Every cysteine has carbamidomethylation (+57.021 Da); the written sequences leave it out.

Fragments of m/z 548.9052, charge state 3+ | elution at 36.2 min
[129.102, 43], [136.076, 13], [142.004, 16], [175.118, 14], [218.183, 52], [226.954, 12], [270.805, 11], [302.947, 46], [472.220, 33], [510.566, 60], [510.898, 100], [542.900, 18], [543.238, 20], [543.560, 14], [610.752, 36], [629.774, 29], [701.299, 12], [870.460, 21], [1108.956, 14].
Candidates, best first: {"DDRSWSSRDDYSR": "90%"}
Elemental formula: C66H97N23O27
Mass error: +0.8 ppm
Cleavages seen: 5 of 12
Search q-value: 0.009
Protein's organism: Homo sapiens
Observed mass: 1643.694 Da
Order not shown by the fragments: S4-D10, Y11-S12
Peak identities: 136.076 -> Y immonium, 175.118 -> y1, 472.220 -> y11^3, 510.566 -> y12^3, 510.898 -> y12^3+i, 542.900 -> p-H2O^3, 543.238 -> p-NH3^3, 610.752 -> b10^2, 629.774 -> y10^2

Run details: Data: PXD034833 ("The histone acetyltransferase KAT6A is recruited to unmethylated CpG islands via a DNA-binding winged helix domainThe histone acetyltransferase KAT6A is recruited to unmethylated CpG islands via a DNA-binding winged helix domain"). The biological material was derived from Homo sapiens. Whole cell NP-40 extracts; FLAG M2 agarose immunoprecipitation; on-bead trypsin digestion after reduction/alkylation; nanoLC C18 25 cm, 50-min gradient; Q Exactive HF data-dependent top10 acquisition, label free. Conditions of this sample: strain: HEK293; material: cells; extract: FLAG immunoprecipitation. Digestion: trypsin. MS/MS on Q Exactive HF, fragmentation by HCD.